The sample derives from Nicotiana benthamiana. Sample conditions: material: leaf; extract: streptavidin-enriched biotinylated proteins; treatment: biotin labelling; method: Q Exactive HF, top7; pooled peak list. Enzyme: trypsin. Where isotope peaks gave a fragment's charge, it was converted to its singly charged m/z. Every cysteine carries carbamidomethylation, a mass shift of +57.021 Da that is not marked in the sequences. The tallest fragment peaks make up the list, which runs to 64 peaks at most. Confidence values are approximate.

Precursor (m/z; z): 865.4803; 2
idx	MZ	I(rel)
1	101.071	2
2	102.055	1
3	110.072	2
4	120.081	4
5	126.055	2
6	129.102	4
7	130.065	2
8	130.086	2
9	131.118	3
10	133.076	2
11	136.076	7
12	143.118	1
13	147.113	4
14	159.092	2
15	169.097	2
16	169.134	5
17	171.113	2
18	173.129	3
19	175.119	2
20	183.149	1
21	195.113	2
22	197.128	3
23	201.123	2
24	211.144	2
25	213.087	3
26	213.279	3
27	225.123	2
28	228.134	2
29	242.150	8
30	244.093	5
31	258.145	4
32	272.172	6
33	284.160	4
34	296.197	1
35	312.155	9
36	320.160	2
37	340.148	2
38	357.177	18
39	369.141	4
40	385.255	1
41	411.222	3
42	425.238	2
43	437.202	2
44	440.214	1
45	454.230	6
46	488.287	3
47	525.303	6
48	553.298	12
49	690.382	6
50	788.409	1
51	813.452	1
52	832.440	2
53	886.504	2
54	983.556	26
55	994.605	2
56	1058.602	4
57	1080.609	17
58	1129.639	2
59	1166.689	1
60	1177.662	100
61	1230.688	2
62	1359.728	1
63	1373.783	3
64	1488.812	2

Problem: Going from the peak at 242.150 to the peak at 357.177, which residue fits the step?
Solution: The gap equals 115.027 and corresponds to aspartate (D), which has a residue mass of 115.027.

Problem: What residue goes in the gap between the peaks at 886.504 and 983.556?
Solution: Difference 97.052, in line with proline (P) (residue mass 97.053).

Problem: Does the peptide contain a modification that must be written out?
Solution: Negative.

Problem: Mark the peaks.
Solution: 147.113 = y1+, 690.382 = y6+, 886.504 = y8+, 983.556 = y9+, 1080.609 = y10+, 1177.662 = y11+, 1373.783 = y13+, 1488.812 = y14+, 242.150 = b2+, 357.177 = b3+, 454.230 = b4+, 553.298 = b5+, 129.102 = y1-H2O+, 130.086 = y1-NH3+, 201.123 = y2-NH3+, 225.123 = b2-NH3+, 340.148 = b3-NH3+, 437.202 = b4-NH3+, 525.303 = a5+, 169.134 = internal PV-CO, 195.113 = internal PP, 197.128 = internal PV, 213.087 = internal DP, 244.093 = internal QD, 312.155 = internal DPV, 425.238 = internal VPEV, 440.214 = internal QDPV, 488.287 = internal PVPPP, 101.071 = immonium Q, 102.055 = immonium E, 120.081 = immonium F

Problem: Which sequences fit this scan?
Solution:
1) LQDPVPPPPVPEVFAK | 99%